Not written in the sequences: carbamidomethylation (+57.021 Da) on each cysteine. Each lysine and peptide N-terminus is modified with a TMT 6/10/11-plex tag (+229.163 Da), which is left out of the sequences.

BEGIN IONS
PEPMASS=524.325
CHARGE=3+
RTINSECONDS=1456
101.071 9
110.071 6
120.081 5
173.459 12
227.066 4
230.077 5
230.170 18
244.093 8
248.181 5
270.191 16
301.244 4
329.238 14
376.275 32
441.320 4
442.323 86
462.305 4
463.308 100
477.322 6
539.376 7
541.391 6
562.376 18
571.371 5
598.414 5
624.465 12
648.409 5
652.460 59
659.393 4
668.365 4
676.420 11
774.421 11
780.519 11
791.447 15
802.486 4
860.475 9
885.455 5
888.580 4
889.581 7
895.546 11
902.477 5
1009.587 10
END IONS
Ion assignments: y1 +K (376.275) | y2 +S (463.308) | y3 +V (562.376) | y4 +N (676.420) | y5 +D (791.447) | b1 +V (329.238) | b2 +L (442.323) | b3 +P (539.376) | b4 +I (652.460) | b5 +Q (780.519) | b6 +D (895.546) | b7 +N (1009.587) | y4-NH3 (659.393) | y5-NH3 (774.421) | y6-NH3 (902.477) | a1 (301.244) | a4 (624.465) | int DN (230.077) | int QD (244.093) | Imm-Q (101.071) | cleaved tag (230.170)
Leading candidate: VLPIQDNVSK, probability 99%
Modified residues: only the fixed ones
Molecular formula: C65[13C]8H125N15[15N]2O20
Calculated mass: 1569.9496 Da
Matched intensity: 80%
Bonds covered: 9 of 9
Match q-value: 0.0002

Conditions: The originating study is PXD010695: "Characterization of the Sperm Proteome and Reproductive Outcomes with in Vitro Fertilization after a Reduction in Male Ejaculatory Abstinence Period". The sample originates from Homo sapiens. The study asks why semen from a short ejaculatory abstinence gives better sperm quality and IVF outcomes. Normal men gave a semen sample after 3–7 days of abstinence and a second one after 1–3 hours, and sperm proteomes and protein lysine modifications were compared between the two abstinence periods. Protease: trypsin. The instrument in this experiment was Orbitrap Fusion; ions were fragmented by HCD.